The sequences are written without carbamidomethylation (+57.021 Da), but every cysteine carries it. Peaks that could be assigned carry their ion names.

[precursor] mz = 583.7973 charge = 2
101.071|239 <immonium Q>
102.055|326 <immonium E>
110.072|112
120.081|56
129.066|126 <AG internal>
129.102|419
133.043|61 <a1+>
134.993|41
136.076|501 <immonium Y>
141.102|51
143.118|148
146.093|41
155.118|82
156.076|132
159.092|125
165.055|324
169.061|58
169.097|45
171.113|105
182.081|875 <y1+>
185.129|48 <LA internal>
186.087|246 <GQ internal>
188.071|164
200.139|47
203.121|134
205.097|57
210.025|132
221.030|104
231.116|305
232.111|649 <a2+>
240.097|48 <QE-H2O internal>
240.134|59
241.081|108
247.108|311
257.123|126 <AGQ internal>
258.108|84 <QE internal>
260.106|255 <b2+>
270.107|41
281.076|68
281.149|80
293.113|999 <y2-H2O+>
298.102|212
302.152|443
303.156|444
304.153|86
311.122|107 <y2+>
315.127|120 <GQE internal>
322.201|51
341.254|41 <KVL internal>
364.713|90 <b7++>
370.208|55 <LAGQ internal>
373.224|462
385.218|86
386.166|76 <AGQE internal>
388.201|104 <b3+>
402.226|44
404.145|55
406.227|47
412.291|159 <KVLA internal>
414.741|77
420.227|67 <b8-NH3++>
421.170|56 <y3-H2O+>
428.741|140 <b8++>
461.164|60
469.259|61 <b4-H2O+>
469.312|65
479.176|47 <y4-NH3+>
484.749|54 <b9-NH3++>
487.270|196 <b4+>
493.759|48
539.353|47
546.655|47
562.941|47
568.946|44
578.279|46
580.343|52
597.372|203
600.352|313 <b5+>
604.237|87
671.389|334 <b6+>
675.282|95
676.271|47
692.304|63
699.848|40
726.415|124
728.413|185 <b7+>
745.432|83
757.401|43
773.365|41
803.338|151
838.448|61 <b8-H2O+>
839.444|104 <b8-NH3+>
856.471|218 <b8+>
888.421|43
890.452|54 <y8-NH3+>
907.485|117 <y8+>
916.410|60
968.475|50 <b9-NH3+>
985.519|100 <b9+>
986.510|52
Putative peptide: CVKVLAGQEY (confidence 99%)
PTMs: only the fixed ones | Precursor mass error: -0.1 ppm | Share of listed intensity explained: 52% | Bonds covered: 8 of 9 | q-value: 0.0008 | Taxon: Homo sapiens | Observed mass: 1165.580 Da | Peptide ends: one end was not made by the enzyme

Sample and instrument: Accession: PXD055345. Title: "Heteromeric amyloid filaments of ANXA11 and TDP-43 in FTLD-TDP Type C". Source organism: Homo sapiens. Protease: chymotrypsin. Instrument: Q Exactive Plus; fragmentation: HCD.